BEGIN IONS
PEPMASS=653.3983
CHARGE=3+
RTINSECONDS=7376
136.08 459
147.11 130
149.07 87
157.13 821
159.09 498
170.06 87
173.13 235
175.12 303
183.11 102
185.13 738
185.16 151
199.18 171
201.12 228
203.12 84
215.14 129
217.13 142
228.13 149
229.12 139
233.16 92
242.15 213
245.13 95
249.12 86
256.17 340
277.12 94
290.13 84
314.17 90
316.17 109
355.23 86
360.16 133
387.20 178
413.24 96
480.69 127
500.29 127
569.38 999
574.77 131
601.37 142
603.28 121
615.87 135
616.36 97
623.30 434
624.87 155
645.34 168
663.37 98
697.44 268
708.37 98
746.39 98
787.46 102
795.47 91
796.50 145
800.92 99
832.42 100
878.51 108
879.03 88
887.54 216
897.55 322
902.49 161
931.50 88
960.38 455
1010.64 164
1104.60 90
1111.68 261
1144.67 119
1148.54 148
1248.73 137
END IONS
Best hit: ALALEVLHTLTVQPALLR
Assignment confidence: confident
Not ruled out: none in contention
Molecular formula: C90H156N24O24 | Error: +0.3 ppm | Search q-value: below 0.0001 | Protein match: Protein MON2 homolog (NEMVEDRAFT_v1g175414, A7SXQ8) | Position in protein: 350-367 | Organism: Nematostella vectensis | Precursor neutral mass: 1957.173 Da
Fragment annotation: 157.13 is a2, 173.13 is int. TV-CO, 175.12 is y1, 183.11 is int. TV-H2O, 185.13 is b2, 201.12 is int. TV, 215.14 is int. TL, 228.13 is int. VQ, 229.12 is int. EV, 256.17 is b3, 314.17 is int. ALE, 413.24 is int. ALEV, 569.38 is y5, 615.87 is y11-H2O²⁺, 616.36 is y11-NH3²⁺, 624.87 is y11²⁺, 697.44 is y6, 795.47 is y14²⁺, 796.50 is y7, 879.03 is y16-NH3²⁺, 887.54 is y16²⁺, 897.55 is y8, 1010.64 is y9, 1111.68 is y10, 1144.67 is b11-H2O

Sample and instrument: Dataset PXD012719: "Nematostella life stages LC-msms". organism=Nematostella vectensis. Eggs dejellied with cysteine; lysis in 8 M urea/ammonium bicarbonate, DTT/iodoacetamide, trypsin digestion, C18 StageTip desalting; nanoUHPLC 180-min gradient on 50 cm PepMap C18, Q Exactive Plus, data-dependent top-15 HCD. The sample was digested using trypsin. These are HCD spectra.